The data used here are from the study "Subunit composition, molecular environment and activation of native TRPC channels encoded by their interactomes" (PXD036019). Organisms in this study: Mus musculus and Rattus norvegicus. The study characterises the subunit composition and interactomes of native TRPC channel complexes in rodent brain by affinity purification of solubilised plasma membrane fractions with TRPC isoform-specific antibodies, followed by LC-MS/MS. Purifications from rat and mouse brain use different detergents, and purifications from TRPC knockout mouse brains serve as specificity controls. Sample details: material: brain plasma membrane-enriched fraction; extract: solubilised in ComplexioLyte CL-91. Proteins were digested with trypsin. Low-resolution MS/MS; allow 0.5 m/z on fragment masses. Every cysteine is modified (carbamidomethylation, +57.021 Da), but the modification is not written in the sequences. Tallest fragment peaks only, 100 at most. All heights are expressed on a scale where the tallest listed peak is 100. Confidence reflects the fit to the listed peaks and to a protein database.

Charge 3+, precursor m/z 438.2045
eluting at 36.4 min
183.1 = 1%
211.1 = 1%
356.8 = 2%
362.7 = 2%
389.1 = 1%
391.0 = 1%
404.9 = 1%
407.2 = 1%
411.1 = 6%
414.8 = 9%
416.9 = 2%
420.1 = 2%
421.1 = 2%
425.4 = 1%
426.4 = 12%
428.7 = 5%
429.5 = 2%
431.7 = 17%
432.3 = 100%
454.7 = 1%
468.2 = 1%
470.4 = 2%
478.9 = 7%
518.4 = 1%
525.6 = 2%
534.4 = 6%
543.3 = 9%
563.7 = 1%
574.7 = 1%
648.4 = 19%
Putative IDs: {"QVEQYM[Oxidation]SFHK": 0.99}
Error: -0.1 ppm; Measured neutral mass: 1311.592 Da; Order taken from the database: Q1-V2, M6-K10
Peak annotations:
- 432.3: parent-H2O+++
- 648.4: b5+
- 543.3: y8++
- 414.8: y6++
- 478.9: y7++
- 534.4: y8-H2O++